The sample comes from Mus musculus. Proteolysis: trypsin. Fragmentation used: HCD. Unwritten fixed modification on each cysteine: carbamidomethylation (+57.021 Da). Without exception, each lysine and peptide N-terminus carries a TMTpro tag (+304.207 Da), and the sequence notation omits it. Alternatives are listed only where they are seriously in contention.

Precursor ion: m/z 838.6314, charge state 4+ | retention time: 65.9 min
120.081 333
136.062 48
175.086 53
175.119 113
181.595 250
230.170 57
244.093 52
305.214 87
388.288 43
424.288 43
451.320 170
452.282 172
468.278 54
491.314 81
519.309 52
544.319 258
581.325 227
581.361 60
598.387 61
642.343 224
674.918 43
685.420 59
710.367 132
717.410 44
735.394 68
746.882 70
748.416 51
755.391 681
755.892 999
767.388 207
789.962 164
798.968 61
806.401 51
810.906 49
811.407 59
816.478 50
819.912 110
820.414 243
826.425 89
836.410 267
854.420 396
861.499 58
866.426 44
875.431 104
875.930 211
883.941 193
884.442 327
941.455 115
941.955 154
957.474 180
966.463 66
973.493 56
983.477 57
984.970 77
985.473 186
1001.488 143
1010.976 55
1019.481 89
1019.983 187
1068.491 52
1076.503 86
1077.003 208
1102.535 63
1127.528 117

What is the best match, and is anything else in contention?
FEEGSFTNS[+79.9663]SDQEPEGLRPSGGDVQAAR - 85% / FEEGSFTNSS[+79.9663]DQEPEGLRPSGGDVQAAR - 10%
Too few site-determining ions to place the modification firmly.

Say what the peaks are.
  755.89 y15++ isotope
  755.39 y15++
  854.42 b5
  120.08 imm. F
  884.44 y17++ isotope
  836.41 b5-H2O
  544.32 y5
  581.33 b2
  642.34 y13++
  875.93 y17-NH3++ isotope
  1077.00 y21-H3PO4++ isotope
  767.39 b4
  883.94 y17++
  1019.98 y20-H3PO4++ isotope
  957.47 y10
  452.28 b1
  941.96 y18++ isotope
  1001.49 b6
  710.37 b3
  941.46 y18++
  175.12 y1
  819.91 y16++
  875.43 y17-NH3++
  826.43 a5
  1019.48 y20-H3PO4++
  305.21 whole tag
  1076.50 y21-H3PO4++
  984.97 y19++
  746.88 y15-NH3++
  1102.54 b7
  811.41 y16-H2O++ isotope
  983.48 b6-H2O
  973.49 a6
  244.09 int DQ
  810.91 y16-H2O++
  424.29 a1

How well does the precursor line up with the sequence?
Expected m/z 838.6326; deviation -1.4 ppm.

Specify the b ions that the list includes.
b1, b2, b3, b4, b5, b6 and b7.